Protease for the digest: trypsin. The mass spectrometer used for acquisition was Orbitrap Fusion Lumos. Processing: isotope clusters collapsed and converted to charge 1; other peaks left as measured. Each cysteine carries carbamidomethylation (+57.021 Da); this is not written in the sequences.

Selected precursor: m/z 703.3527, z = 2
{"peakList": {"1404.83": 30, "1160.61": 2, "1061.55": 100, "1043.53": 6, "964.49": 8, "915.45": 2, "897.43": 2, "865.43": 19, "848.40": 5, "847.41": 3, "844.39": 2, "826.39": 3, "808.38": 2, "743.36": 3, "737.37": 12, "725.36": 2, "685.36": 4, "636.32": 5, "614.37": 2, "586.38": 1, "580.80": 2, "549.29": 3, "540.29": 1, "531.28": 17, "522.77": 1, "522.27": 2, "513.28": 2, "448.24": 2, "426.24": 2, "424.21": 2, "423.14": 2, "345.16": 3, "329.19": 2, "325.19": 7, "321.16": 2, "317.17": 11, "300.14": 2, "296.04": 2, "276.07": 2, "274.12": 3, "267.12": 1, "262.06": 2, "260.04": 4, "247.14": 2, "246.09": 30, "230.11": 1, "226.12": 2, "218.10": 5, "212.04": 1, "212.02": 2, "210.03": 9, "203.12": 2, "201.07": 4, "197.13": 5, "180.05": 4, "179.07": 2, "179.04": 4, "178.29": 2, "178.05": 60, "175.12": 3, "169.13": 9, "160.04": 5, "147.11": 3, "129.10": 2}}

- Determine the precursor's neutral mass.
  1404.691 Da. Working: subtract the proton mass 1.00728 from the m/z, then multiply by 2.

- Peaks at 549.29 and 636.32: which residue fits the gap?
  Taking the difference yields 87.03, in agreement with serine (S), residue mass 87.03.

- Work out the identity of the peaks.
  147.11: y1 +K
448.24: y4 +ETA
549.29: y5 +T
636.32: y6 +S
737.37: y7 +T
865.43: y8 +Q
964.49: y9 +V
1061.55: y10 +P
531.28: y10++
1160.61: y11 +V
580.80: y11++
246.09: b3 +GGM
345.16: b4 +V
129.10: y1-H2O
847.41: y8-H2O
848.40: y8-NH3
424.21: y8-H2O++
1043.53: y10-H2O
522.27: y10-H2O++
522.77: y10-NH3++
218.10: a3
317.17: a4
169.13: internal-VP-CO
197.13: internal-VP
230.11: internal-QT
325.19: internal-PVQ

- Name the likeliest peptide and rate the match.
  GGMVPVQTSTETAK
Posterior probability: 0.99

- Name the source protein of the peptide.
  Proliferation marker protein Ki-67 (Mki67, E9PVX6), residues 300 to 313.

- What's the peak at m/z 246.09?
  The peak at m/z 246.09 is assigned to b3, which represents the first 3 residues (GGM), charge 1+.

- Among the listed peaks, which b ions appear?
  b3 and b4.